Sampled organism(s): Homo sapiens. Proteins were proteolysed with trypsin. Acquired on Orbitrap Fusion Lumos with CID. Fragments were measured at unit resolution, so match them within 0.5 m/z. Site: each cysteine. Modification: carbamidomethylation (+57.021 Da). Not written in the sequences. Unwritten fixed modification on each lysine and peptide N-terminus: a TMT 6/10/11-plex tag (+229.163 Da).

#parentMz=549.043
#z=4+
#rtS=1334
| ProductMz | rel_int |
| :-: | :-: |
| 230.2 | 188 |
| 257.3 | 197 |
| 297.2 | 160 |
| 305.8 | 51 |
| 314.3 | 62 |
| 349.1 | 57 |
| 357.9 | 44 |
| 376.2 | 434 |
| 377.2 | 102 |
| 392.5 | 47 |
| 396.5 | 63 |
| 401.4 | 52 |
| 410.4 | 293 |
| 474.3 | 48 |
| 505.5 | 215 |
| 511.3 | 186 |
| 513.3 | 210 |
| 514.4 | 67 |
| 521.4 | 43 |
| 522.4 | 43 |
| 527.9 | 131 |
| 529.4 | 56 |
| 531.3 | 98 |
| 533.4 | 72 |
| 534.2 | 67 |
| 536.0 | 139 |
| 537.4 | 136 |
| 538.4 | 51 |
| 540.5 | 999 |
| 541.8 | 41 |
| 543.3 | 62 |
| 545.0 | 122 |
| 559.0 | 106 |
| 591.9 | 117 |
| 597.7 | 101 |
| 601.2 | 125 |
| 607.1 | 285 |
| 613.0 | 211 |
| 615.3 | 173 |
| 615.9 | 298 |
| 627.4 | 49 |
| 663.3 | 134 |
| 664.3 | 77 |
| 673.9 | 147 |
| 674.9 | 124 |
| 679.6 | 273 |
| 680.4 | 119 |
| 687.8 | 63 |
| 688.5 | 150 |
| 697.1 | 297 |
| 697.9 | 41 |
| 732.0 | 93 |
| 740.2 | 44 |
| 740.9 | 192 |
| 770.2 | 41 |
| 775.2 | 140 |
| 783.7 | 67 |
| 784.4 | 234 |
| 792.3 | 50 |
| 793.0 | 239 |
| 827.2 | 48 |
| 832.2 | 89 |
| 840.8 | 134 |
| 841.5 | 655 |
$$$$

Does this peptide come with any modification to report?
No, none to report.

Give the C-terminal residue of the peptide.
That is lysine (K).

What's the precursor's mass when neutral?
M = (m/z − 1.00728) × 4 = 2192.143 Da.

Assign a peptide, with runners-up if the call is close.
{"ACSDRPTVIYSSNHK": "99%"}

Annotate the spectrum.
376.2 is y1 +K, 513.3 is y2 +H, 257.3 is y2++, 627.4 is y3 +N, 314.3 is y3++, 511.3 is y11+++, 663.3 is b4, 410.4 is b5++ +R, 559.0 is b8++ +PTV, 615.3 is b9++ +I, 697.1 is b10++ +Y, 840.8 is b13++ +SSN, 377.2 is y1 iso1, 514.4 is y2 iso1, 664.3 is b4 iso1

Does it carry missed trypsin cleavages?
Missed cleavages: none.

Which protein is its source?
DNA damage-binding protein 1 (DDB1, Q16531), residues 651 to 665.

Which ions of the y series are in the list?
y1, y2, y3 and y11.

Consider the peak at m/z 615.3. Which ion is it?
The peak at m/z 615.3 belongs to b9++, i.e. the first 9 residues (ACSDRPTVI), charge 2+.